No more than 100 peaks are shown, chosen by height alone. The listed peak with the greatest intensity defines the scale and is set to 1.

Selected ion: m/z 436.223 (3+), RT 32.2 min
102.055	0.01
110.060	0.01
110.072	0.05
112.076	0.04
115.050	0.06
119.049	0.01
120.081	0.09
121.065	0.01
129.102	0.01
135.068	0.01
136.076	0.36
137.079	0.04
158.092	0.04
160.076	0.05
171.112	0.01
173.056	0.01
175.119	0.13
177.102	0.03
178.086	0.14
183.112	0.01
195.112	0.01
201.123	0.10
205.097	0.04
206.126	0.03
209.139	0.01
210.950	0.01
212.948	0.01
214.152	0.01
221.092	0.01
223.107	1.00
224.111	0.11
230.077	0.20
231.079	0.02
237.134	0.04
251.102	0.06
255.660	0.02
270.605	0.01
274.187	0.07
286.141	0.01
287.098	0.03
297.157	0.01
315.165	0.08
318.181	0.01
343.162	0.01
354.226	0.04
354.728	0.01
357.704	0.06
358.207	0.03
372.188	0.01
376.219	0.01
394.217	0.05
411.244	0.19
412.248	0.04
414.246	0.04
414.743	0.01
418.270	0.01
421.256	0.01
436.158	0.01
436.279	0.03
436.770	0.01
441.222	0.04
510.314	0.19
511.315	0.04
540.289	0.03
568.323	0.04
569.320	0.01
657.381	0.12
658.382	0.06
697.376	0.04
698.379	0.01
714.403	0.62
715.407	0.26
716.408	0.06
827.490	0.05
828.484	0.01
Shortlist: {"SYGGDIGFVHVR": 0.99}
Explained intensity: 84% | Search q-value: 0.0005
Ions assigned:
110.072,imm. H
115.050,internal-GG
120.081,imm. F
136.076,imm. Y
137.079,imm. Y+i
158.092,y1-NH3
171.112,internal-IG
173.056,internal-GD
175.119,y1
177.102,internal-GF-CO
205.097,internal-GF
206.126,y3^2
209.139,internal-VH-CO
221.092,internal-YG
223.107,a2
224.111,a2+i
230.077,internal-GGD
231.079,internal-GGD+i
237.134,internal-VH
251.102,b2
255.660,y4^2
274.187,y2
286.141,internal-GDI
318.181,internal-IGF
343.162,internal-GGDI
357.704,y6^2
358.207,y6^2+i
394.217,y3-NH3
411.244,y3
412.248,y3+i
414.246,y7^2
441.222,internal-GFVH
510.314,y4
511.315,y4+i
657.381,y5
658.382,y5+i
697.376,y6-NH3
698.379,y6-NH3+i
714.403,y6
715.407,y6+i
716.408,y6+2i
827.490,y7

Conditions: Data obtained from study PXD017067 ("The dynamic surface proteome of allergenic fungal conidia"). The protease here was trypsin. Spectrometer: Q Exactive.